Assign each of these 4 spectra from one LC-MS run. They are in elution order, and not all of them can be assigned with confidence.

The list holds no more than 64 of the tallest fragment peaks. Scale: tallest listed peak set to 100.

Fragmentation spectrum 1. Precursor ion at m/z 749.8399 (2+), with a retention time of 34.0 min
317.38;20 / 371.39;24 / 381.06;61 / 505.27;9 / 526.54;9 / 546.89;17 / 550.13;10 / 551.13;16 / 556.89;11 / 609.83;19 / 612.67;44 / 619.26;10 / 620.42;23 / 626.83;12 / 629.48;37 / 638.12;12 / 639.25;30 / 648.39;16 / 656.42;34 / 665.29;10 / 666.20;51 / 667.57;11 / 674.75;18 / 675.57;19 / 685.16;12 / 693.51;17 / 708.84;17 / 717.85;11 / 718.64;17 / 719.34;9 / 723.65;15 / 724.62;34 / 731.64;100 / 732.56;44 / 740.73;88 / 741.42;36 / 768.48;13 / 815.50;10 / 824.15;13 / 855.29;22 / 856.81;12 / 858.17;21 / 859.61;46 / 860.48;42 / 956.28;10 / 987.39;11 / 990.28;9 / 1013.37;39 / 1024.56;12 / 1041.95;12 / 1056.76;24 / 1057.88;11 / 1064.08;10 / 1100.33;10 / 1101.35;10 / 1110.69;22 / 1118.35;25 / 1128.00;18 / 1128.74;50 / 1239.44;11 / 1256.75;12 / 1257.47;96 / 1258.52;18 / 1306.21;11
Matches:
1. LQEN(+0.98)GTMTEISM(+15.99)K - 98%
Precursor mass error: -2.6 ppm
Bond coverage: 8 of 12
Species: Eubacterium maltosivorans
Fragment matches: 381.06: y3, 629.48: y11 2+, 693.51: y12 2+, 724.62: y6, 740.73: precursor-H2O 2+, 855.29: y7, 858.17: b8-H2O, 956.28: y8, 987.39: b9-H2O, 1013.37: y9, 1100.33: b10-H2O, 1118.35: b10, 1128.74: y10, 1239.44: y11-H2O, 1257.47: y11, 1258.52: y11 isotope

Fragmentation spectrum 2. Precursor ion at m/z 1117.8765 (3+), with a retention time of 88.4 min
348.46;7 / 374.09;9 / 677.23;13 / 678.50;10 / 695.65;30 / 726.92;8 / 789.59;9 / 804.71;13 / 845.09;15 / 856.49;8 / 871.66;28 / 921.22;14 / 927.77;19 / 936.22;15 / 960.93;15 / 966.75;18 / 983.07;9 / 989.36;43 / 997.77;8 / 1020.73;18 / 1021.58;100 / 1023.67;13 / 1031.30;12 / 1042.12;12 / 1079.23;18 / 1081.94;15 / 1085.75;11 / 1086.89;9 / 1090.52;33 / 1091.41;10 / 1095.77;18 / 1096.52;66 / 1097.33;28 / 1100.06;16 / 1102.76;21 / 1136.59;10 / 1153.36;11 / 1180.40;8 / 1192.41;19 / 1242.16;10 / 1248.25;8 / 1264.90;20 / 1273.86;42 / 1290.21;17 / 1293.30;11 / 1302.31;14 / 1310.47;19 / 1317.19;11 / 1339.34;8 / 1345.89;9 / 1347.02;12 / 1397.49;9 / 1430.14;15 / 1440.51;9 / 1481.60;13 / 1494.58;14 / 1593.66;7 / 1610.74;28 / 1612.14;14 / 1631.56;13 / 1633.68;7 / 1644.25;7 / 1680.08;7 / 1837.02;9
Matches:
1. YAEEALKYN(+0.98)LDGLEPM(+15.99)EDYEEHPPKVVR - 65%
2. YAEEALKYNLDGLEPM(+15.99)EDYEEHPPKVVR picked at isotope +1 - 25%
Species: Eubacterium maltosivorans
Fragment matches (first sequence): 348.46: y6 2+, 677.23: b6, 678.50: y6-NH3, 695.65: y6, 871.66: y14 2+, 936.22: y15 2+, 1090.52: y9, 1091.41: y9 isotope, 1192.41: y20 2+, 1273.86: y21 2+, 1430.14: y24 2+, 1494.58: y25 2+, 1593.66: b14-NH3, 1610.74: b14

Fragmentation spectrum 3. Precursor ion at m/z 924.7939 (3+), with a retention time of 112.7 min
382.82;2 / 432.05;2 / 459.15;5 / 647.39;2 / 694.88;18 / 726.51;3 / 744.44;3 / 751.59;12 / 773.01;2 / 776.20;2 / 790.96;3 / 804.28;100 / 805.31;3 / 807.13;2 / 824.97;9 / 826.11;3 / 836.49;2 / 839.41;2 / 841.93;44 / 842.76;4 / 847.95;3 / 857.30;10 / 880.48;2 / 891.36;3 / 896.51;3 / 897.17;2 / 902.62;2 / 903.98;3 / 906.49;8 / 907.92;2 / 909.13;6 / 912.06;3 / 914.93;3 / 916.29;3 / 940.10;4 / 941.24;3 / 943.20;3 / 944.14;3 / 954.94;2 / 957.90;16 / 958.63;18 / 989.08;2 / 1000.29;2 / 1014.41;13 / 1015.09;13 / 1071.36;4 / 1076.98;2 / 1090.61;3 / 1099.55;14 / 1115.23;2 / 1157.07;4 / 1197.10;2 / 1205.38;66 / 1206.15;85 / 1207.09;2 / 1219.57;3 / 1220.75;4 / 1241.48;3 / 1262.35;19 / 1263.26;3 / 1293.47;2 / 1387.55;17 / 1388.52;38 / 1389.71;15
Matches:
1. TFLPDGLIGYNESAPAFEYNPEKAK picked at isotope +1 - 99%
Bond coverage: 8 of 24
Species: Eubacterium maltosivorans
Fragment matches: 459.15: b4, 744.44: b7, 790.96: y14 2+, 804.28: y22 3+, 841.93: y23 3+, 847.95: y15 2+, 857.30: b8, 896.51: b9-H2O, 957.90: y17 2+, 1014.41: y18 2+, 1099.55: y20 2+, 1157.07: y21 2+, 1205.38: y22 2+, 1262.35: y23 2+

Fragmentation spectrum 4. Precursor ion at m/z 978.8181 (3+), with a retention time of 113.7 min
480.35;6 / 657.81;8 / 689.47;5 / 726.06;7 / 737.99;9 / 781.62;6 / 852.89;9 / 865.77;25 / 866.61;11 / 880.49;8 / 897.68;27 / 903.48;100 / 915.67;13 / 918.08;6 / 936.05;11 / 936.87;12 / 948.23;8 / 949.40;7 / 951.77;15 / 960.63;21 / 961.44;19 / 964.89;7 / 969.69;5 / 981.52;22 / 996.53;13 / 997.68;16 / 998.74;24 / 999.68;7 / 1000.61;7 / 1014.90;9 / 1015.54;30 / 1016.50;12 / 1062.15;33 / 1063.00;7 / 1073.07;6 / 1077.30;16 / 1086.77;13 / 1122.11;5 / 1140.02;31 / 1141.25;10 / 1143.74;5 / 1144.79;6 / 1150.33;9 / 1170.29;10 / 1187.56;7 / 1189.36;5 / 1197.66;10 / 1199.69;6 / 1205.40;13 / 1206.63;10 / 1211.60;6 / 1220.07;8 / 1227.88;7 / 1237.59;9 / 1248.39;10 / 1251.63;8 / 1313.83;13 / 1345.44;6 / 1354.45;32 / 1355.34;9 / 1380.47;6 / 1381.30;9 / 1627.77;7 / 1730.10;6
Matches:
1. KVPDTN(+0.98)GVYMVPAFTGLGAPHWDAYAR - 95%
Precursor mass error: +5.3 ppm
Bond coverage: 11 of 26
Species: Eubacterium maltosivorans
Fragment matches: 480.35: y4, 865.77: y16 2+, 903.48: y25 3+, 951.77: b19-H2O 2+, 960.63: b19 2+, 997.68: y8-H2O, 1015.54: y8, 1016.50: y8 isotope, 1062.15: y19 2+, 1086.77: y9, 1140.02: y21 2+, 1143.74: y10, 1187.56: b11-H2O, 1197.66: y22 2+, 1248.39: y23 2+, 1313.83: y12, 1354.45: y25 2+, 1730.10: y16

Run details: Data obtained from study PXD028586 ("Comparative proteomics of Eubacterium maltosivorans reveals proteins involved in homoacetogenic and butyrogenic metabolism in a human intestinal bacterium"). Taxon: Eubacterium maltosivorans. Cells harvested at late exponential phase; in-stage-tip preparation with DTT reduction, acrylamide alkylation, on-tip trypsin digestion on C18 membranes; nanoLC-MS/MS on an LTQ-Orbitrap XL. The protein sample was treated with trypsin for digestion. The spectra were recorded with CID fragmentation. Fragments were measured at unit resolution, so match them within 0.5 m/z.